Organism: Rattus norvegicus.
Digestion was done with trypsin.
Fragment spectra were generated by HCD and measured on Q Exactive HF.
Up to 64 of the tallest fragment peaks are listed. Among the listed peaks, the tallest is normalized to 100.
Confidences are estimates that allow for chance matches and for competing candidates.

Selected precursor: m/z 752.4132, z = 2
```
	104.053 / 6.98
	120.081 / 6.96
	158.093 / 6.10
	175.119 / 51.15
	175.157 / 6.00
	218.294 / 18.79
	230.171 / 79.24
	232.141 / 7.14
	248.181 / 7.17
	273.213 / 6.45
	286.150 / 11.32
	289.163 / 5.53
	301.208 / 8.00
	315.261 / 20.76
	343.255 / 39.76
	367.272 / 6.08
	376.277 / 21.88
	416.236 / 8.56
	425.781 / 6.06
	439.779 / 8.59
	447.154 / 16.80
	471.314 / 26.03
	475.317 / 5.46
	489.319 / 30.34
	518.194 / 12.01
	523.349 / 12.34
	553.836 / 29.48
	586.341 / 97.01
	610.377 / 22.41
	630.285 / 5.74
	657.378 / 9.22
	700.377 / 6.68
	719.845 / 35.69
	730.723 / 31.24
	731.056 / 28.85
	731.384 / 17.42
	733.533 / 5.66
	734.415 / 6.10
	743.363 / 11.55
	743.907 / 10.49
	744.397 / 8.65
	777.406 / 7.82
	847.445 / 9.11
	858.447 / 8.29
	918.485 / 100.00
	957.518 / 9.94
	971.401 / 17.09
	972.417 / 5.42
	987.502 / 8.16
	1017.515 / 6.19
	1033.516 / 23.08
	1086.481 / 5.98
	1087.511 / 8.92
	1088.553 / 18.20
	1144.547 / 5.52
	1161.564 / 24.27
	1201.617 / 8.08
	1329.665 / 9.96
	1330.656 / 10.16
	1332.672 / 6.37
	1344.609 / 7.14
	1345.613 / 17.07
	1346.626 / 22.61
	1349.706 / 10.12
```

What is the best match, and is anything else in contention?
[TMT6plex]-IQN[Deamidated]AGGSVMIQR
Confidence: 0.99
Other possibilities: none in contention

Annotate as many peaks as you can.
y1 (175.119), y8 (847.445), y9 (918.485), y10 (1033.516), y11 (1161.564), b1 (343.255), b2 (471.314), b3 (586.341), b4 (657.378), b7 (858.447), b8 (957.518), b9 (1088.553), y1-NH3 (158.093), y2-NH3 (286.150), y11-NH3 (1144.547), a1 (315.261), p-NH3++ (743.907), Imm-M (104.053), tag ion (230.171)

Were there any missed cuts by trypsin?
Zero missed sites.

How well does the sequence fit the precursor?
Using the theoretical m/z of 752.4112, one obtains an error of +2.7 ppm.

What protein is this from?
Protein phosphatase 1A (Ppm1a, P20650), residues 175 to 186; number of other genes with the same peptide: 1.